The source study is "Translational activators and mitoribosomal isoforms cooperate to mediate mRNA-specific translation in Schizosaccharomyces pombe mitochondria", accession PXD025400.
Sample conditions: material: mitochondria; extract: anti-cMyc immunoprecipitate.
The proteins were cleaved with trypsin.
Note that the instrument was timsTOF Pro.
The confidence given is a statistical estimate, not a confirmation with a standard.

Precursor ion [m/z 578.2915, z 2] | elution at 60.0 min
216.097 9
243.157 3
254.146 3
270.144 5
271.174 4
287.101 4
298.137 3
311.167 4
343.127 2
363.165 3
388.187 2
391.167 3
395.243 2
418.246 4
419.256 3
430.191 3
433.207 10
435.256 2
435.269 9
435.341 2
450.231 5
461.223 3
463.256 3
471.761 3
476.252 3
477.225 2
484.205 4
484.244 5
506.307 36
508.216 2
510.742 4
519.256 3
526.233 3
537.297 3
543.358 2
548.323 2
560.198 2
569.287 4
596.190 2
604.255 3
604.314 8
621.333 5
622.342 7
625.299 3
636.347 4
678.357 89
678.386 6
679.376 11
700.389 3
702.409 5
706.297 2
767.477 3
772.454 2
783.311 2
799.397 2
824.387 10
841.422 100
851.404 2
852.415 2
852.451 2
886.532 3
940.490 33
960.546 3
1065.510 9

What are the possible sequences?
TNVYGDAFIR (prob. 99%)

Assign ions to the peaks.
435.269 (y3), 506.307 (y4), 621.333 (y5), 311.167 (y5 2+), 678.357 (y6), 841.422 (y7), 940.490 (y8), 216.097 (b2), 271.174 (y2-NH3), 418.246 (y3-NH3), 604.314 (y5-NH3), 824.387 (y7-NH3), 519.256 (y9-NH3 2+), 298.137 (b3-NH3), 569.287 (prec-H2O 2+)